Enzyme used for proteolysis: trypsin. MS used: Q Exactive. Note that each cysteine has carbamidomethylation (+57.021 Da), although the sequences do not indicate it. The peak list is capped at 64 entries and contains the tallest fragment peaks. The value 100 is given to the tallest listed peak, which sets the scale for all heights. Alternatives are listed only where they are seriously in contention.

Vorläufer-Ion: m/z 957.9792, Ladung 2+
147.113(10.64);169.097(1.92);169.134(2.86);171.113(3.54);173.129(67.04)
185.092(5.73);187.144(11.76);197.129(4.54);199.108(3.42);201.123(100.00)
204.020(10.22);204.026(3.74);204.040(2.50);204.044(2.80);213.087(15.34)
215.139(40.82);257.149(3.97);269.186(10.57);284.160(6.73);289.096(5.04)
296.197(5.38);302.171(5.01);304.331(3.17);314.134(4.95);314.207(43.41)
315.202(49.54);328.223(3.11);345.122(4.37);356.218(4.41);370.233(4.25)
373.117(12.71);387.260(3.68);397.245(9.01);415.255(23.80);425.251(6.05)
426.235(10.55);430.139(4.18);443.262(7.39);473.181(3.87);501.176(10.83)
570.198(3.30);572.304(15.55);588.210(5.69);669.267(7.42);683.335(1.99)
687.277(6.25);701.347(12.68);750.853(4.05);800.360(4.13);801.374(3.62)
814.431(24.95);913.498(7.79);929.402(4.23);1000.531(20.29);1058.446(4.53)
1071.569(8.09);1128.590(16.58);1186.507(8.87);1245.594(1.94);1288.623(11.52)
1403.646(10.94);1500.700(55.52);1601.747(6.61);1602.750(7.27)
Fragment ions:
y1+	147.113
y3+	315.202
y4+	443.262
y5+	572.304
y6+	701.347
y7+	814.431
y8+	913.498
y9+	1000.531
y10+	1071.569
y11+	1128.590
y12+	1288.623
y13+	1403.646
y14+	1500.700
y14++	750.853
y15+	1601.747
y15++	801.374
b2+	201.123
b3+	314.207
b4+	415.255
y4-H2O+	425.251
y4-NH3+	426.235
y6-H2O+	683.335
b3-H2O+	296.197
b4-H2O+	397.245
a2+	173.129
a4+	387.260
int(PA)	169.097
int(TP-CO)	171.113
int(PD-CO)	185.092
int(LT-CO)	187.144
int(LT-H2O)	197.129
int(TP)	199.108
int(PD)	213.087
int(LT)	215.139
int(CGA)	289.096
int(TPD)	314.134
int(LLT)	328.223
int(PDC)	373.117
int(PDCG)	430.139
int(PDCGA)	501.176
int(PDCGAS)	588.210
y15+ isotope	1602.750
Likeliest peptide: SLLTPDCGASVLEEQPAK (prob. 99%)
Theoretical neutral mass: 1913.9404 Da | Error: +1.8 ppm | Explained intensity: 86% | Bonds covered: 15 of 17 | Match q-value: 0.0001